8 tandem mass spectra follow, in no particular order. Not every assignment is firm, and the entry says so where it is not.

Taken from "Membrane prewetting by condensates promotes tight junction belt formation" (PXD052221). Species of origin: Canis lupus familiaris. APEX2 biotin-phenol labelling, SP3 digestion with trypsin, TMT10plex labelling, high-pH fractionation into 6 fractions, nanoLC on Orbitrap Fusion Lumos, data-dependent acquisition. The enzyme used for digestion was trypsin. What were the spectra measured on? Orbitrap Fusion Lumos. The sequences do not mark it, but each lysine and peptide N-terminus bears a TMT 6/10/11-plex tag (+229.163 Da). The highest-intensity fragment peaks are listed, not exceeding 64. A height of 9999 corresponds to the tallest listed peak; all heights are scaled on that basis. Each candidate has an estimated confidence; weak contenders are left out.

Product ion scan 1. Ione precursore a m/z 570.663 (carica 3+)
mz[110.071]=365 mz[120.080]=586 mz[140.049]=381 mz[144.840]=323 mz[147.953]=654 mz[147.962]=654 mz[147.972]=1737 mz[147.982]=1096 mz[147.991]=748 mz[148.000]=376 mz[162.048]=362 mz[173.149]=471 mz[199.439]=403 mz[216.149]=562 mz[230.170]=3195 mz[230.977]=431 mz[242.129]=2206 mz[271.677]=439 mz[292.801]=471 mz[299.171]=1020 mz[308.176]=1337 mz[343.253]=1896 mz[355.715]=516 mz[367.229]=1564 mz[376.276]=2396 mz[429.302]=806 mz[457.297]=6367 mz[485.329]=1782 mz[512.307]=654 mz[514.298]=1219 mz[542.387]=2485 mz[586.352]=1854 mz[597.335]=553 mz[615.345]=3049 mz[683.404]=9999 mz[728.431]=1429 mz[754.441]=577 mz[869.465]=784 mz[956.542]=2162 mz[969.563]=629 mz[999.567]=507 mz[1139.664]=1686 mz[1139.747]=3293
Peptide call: HFTILDAPGH[Oxidation]K
Confidence in the match: 45%
Other candidates: HFTILDAP[Oxidation]GHK, 30%
Fragment matches (first sequence): H immonium 110.071 | F immonium 120.080 | tag ion 230.170 | b3-H2O²⁺ 299.171 | b3²⁺ 308.176 | b4-H2O²⁺ 355.715 | b1 367.229 | y1 376.276 | y2-NH3 512.307 | b2 514.298 | y3 586.352 | b3-H2O 597.335 | b3 615.345 | y4 683.404 | b4 728.431 | y5 754.441 | y6 869.465 | b6 956.542

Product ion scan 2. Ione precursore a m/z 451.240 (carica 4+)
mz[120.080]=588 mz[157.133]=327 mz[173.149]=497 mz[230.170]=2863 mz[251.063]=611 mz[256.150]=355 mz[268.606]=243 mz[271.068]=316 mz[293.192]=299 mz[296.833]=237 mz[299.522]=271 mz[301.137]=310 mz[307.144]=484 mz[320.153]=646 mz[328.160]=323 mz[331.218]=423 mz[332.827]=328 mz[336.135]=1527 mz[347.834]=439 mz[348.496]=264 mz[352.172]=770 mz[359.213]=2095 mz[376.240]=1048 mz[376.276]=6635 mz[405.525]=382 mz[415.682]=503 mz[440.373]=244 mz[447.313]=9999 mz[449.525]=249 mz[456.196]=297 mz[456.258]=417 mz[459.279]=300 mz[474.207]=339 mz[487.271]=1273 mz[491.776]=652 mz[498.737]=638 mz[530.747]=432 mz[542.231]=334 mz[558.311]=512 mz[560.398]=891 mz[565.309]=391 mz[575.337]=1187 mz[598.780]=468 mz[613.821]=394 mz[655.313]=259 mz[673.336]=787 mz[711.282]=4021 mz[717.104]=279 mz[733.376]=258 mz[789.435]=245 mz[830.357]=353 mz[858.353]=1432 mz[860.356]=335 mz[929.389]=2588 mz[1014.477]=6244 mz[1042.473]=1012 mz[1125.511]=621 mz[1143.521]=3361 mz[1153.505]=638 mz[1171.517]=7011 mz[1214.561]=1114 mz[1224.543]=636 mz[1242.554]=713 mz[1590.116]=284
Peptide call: EQADFAIEALAK, carrying a calcium ion in place of two protons (+37.947 Da) at an undetermined site
Confidence in the match: 45%
Other candidates: EQADFALEALAK plus a calcium ion in place of two protons (+37.947 Da), site not determined, 45%
Fragment matches (first sequence): F immonium 120.080 | tag ion 230.170 | a1 331.218 | b1 359.213 | y1 376.276 | y2 447.313 | a2 459.279 | b2 487.271 | b3 558.311 | y3 560.398 | y9-H2O²⁺ 613.821 | b4 711.282 | a5 830.357 | b5 858.353 | b6 929.389 | a7 1014.477 | b7 1042.473 | a8 1143.521 | b8-H2O 1153.505 | b8 1171.517 | a9 1214.561 | b9-H2O 1224.543 | b9 1242.554

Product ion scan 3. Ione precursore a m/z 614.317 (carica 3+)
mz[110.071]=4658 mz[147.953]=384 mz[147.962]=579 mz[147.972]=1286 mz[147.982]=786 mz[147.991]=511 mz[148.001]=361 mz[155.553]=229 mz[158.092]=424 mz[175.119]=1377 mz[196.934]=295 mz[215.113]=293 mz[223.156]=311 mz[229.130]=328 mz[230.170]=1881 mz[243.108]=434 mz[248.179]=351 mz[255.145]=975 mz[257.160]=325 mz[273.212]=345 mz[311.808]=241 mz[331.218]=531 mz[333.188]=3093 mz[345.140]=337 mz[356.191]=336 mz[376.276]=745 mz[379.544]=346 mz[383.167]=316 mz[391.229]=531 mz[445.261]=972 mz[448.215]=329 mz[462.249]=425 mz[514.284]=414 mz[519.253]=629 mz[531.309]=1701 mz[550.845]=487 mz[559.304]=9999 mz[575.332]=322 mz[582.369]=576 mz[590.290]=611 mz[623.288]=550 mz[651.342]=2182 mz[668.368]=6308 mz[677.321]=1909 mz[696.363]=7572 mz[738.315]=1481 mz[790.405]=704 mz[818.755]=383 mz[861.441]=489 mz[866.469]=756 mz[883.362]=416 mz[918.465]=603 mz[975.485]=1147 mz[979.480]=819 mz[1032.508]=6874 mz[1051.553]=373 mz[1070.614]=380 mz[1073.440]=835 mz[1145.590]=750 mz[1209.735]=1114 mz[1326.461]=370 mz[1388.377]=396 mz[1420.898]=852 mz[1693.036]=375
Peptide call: TNNHIGGGALSAADSAR
Confidence in the match: 99%
Fragment matches: H immonium 110.071 | y1-NH3 158.092 | y1 175.119 | y2-NH3 229.130 | tag ion 230.170 | GGGA internal 243.108 | b1 331.218 | y3 333.188 | SAAD internal 345.140 | b2 445.261 | y4 448.215 | b7²⁺ 462.249 | y5 519.253 | a3 531.309 | b3 559.304 | y6 590.290 | a4 668.368 | y7 677.321 | b4 696.363 | y8 790.405 | y9 861.441 | b6 866.469 | y10 918.465 | y11 975.485 | y12 1032.508 | b9 1051.553 | y13 1145.590

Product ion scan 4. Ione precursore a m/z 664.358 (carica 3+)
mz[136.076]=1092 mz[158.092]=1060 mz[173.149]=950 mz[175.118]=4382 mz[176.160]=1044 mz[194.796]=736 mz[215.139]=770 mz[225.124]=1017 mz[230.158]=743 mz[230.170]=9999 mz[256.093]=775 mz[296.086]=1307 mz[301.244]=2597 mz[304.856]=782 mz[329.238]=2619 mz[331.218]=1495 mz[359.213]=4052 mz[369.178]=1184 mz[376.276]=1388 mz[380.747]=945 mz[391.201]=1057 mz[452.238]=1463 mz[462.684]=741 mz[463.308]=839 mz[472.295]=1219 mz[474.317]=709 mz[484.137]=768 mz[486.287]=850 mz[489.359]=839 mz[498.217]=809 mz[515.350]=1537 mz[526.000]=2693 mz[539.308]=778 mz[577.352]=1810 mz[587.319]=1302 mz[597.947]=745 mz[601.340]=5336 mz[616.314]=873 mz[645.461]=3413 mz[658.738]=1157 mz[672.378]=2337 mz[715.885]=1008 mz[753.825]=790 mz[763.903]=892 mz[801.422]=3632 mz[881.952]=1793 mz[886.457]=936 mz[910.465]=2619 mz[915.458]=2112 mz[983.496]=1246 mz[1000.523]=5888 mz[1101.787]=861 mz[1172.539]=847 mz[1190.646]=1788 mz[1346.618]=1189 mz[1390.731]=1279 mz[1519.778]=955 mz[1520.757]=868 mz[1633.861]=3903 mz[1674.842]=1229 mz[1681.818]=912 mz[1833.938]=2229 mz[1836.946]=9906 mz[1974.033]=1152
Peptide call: ELEAENYH[Oxidation]DIKR
Confidence in the match: 75%
Fragment matches: Y immonium 136.076 | y1-NH3 158.092 | y1 175.118 | tag ion 230.170 | a1 331.218 | b1 359.213 | y4²⁺ 380.747 | b2 472.295 | y2-NH3 515.350 | y7-NH3²⁺ 587.319 | b3 601.340 | y3 645.461 | b4 672.378 | b5 801.422 | b6 915.458 | y7 1190.646 | b9 1346.618 | y9 1390.731 | y10 1519.778

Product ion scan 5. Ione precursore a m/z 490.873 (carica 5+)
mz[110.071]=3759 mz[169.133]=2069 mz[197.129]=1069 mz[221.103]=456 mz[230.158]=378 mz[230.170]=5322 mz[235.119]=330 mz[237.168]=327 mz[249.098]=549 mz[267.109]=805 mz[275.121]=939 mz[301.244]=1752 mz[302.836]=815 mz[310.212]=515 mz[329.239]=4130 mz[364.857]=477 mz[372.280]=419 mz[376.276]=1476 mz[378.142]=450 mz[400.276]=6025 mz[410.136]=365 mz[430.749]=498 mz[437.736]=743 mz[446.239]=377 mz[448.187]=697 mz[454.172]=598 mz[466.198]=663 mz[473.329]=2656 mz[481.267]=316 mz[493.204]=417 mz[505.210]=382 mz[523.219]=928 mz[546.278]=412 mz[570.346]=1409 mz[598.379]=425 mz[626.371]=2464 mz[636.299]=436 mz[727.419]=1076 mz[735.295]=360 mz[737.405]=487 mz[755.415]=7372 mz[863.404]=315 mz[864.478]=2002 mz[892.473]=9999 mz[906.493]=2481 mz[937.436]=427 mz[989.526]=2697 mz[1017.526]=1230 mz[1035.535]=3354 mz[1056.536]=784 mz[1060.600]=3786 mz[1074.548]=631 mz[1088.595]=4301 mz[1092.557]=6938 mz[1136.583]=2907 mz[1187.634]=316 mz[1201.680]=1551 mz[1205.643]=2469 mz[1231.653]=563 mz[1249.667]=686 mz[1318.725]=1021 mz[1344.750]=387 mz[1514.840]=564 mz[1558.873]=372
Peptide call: VAPEEHPVLLTEAPLNPK plus a calcium ion in place of two protons (+37.947 Da), site not determined
Confidence in the match: 90%
Fragment matches: H immonium 110.071 | PV-CO internal 169.133 | PV internal 197.129 | tag ion 230.170 | HP internal 235.119 | y2²⁺ 237.168 | EH-H2O internal 249.098 | EH internal 267.109 | a1 301.244 | PVL internal 310.212 | b1 329.239 | a2 372.280 | y1 376.276 | b2 400.276 | b6-H2O²⁺ 437.736 | y2 473.329 | PEEH internal 493.204 | y3-NH3 570.346 | a4 598.379 | b4 626.371 | a5 727.419 | b5-H2O 737.405 | b5 755.415 | a6 864.478 | b6 892.473 | b7 989.526 | y7-H2O 1017.526 | y7 1035.535 | a8 1060.600 | b8 1088.595 | y8 1136.583 | b9 1201.680 | y9-H2O 1231.653 | y9 1249.667 | y10-H2O 1344.750 | y12 1558.873

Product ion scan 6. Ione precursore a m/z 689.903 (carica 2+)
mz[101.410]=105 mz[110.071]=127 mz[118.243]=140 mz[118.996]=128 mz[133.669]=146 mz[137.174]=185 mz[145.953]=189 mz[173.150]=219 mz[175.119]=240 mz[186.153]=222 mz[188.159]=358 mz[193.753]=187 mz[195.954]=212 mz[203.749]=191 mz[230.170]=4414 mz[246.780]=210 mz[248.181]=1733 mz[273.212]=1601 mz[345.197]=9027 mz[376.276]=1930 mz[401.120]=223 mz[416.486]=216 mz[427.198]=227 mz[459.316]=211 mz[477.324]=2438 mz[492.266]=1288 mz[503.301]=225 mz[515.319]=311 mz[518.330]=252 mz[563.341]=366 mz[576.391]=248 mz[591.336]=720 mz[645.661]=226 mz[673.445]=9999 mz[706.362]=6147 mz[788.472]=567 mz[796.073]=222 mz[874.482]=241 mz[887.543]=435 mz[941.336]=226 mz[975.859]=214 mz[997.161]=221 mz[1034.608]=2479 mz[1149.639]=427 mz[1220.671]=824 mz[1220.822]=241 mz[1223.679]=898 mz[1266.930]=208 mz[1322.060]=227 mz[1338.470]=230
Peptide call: N[Deamidated]FVDPVTK
Confidence in the match: 99%
Fragment matches: tag ion 230.170 | b1 345.197 | y1 376.276 | y2-H2O 459.316 | y2 477.324 | b2 492.266 | a3 563.341 | y3 576.391 | b3 591.336 | y4 673.445 | b4 706.362 | y5 788.472 | y6 887.543 | y7 1034.608

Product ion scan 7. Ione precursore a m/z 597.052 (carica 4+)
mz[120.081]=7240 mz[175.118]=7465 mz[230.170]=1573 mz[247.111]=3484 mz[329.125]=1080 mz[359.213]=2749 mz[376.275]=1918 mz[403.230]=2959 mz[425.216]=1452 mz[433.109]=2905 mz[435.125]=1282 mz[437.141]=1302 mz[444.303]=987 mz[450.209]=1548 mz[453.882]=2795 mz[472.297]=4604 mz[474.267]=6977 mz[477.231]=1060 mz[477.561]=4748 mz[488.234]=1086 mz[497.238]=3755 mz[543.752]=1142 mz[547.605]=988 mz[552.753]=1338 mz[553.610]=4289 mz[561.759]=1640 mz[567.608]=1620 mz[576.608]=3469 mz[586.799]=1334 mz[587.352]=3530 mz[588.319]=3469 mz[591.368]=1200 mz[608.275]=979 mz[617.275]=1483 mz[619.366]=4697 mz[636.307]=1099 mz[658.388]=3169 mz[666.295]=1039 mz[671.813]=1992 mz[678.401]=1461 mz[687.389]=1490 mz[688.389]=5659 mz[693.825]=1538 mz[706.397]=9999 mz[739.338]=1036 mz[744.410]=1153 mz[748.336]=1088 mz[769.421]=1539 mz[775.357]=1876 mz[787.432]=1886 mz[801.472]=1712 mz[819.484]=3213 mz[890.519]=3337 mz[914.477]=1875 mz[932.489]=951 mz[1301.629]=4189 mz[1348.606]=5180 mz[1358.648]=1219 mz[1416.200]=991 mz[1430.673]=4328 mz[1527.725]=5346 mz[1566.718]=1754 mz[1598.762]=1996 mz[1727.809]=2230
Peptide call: EIFSIAFPEEPAEALAVER + a calcium ion in place of two protons (+37.947 Da) (site open)
Confidence in the match: 90%
Organism: Canis lupus
Fragment matches: F immonium 120.081 | y1 175.118 | tag ion 230.170 | b1 359.213 | y3 403.230 | a2 444.303 | b2 472.297 | y4 474.267 | y5 587.352 | a3 591.368 | y11-H2O²⁺ 617.275 | b3 619.366 | y6 658.388 | y12-NH3²⁺ 666.295 | a4 678.401 | b4-H2O 688.389 | b4 706.397 | y13-H2O²⁺ 739.338 | y13²⁺ 748.336 | y7-H2O 769.421 | y7 787.432 | b5-H2O 801.472 | b5 819.484 | b6 890.519 | b9 1301.629 | y12 1348.606 | b10 1430.673 | b11 1527.725 | y14 1566.718 | b12 1598.762 | b13 1727.809

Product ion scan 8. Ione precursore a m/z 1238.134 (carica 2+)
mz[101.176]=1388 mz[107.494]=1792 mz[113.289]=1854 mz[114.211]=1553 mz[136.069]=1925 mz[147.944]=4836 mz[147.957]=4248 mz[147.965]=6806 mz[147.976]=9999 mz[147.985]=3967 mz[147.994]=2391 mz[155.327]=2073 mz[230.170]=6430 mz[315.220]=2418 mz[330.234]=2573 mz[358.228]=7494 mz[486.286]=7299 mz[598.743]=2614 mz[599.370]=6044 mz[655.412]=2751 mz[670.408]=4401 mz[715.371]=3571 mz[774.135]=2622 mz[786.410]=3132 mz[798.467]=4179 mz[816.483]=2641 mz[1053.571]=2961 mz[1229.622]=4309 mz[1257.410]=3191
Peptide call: QQLAQYQQQQSQAPAPSTSR with an M+1 precursor
Confidence in the match: 90%
Organism: Canis lupus
Fragment matches: tag ion 230.170 | a1 330.234 | b1 358.228 | b2 486.286 | b3 599.370 | b4 670.408 | y7 715.371 | y8 786.410 | b5 798.467